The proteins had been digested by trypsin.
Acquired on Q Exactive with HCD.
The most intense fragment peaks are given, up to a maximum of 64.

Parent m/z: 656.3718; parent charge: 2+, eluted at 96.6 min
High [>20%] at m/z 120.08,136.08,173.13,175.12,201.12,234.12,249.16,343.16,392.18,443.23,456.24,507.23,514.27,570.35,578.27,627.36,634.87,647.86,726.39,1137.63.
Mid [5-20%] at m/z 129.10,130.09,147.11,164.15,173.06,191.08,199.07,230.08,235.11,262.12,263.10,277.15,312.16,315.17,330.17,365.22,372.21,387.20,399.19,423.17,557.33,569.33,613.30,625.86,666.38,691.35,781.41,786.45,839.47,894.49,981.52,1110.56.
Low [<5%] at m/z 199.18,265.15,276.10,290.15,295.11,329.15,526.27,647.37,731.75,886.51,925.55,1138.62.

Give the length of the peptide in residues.
11 residues.

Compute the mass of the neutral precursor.
1310.729 Da [(m/z − 1.00728) × 2].

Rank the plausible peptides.
(+43.01)-EGLLLLSRPDR
Confidence in the match: probable
Could also be: none in contention

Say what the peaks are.
175.12	y1
387.20	y3
372.21	y6++
570.35	y10++
173.06	b1
230.08	b2
343.16	b3
456.24	b4
569.33	b5
925.55	b8
1137.63	b10
526.27	y4-NH3
613.30	y5-NH3
726.39	y6-NH3
839.47	y7-NH3
315.17	a3
647.37	parent-H2O++
647.86	parent-NH3++

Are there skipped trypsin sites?
No missed cleavages.